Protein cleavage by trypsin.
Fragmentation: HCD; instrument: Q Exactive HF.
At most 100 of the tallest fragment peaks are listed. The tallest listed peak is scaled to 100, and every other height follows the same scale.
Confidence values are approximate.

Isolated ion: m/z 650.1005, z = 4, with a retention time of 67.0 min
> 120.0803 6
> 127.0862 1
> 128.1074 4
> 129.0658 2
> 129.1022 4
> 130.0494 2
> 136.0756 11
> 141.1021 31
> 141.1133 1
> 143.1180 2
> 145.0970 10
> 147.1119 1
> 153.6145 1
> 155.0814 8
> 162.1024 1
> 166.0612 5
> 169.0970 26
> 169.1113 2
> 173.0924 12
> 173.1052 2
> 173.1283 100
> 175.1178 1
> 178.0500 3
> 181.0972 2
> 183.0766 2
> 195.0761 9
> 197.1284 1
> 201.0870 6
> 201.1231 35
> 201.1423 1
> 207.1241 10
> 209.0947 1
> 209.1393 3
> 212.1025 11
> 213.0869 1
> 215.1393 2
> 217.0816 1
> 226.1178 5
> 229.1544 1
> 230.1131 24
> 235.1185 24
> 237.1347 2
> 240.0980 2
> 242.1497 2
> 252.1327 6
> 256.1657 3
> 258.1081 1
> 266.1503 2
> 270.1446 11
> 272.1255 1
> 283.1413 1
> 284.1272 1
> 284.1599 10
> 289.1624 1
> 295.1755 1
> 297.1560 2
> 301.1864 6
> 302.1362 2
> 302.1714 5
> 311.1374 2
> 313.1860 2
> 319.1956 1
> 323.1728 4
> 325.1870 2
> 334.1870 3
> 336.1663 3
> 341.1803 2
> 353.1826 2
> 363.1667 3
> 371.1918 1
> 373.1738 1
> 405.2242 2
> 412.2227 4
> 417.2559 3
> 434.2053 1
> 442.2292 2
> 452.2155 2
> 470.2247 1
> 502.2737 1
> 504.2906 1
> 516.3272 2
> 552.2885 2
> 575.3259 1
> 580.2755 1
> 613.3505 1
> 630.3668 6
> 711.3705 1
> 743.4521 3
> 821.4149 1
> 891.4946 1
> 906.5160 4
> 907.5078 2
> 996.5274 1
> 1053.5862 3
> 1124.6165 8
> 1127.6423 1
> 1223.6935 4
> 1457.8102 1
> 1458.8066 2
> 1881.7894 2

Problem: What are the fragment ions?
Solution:
mz,ion
147.1119,y1
417.2559,y3
516.3272,y4
630.3668,y5
743.4521,y6
906.5160,y7
1053.5862,y8
1124.6165,y9
1223.6935,y10
1457.8102,y12
201.1231,b2
302.1714,b3
129.1022,y1-H2O
613.3505,y5-NH3
284.1599,b3-H2O
412.2227,b4-H2O
173.1283,a2
240.0980,int. EAG-H2O
242.1497,int. AGL
252.1327,int. PAT-H2O
258.1081,int. EAG
270.1446,int. PAT
272.1255,int. AEA
297.1560,int. QPA
302.1362,int. TAE
334.1870,int. PHV
341.1803,int. PATA
371.1918,int. EAGL
373.1738,int. ATAE
405.2242,int. GLPH
470.2247,int. PATAE
120.0803,imm(F)
136.0756,imm(Y)
1458.8066,y12 isotope

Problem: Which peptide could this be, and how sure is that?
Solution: SLTQPATAEAGLPHVAFYLNVNRK
Conf.: 0.99

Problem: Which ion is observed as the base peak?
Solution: At m/z 173.1283 the ion is a2, which denotes the first 2 residues (SL), charge 1+, minus CO.

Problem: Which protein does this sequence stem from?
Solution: Hemolysin Ahh1 (ahh1, A0ABT7PUF9, Aeromonas bestiarum), residues 162 to 185.

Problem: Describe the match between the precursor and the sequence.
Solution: We calculate m/z 650.1013, so the error is -1.3 ppm.

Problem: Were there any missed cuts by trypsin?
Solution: Cleavage was missed after R23, for a total of 1.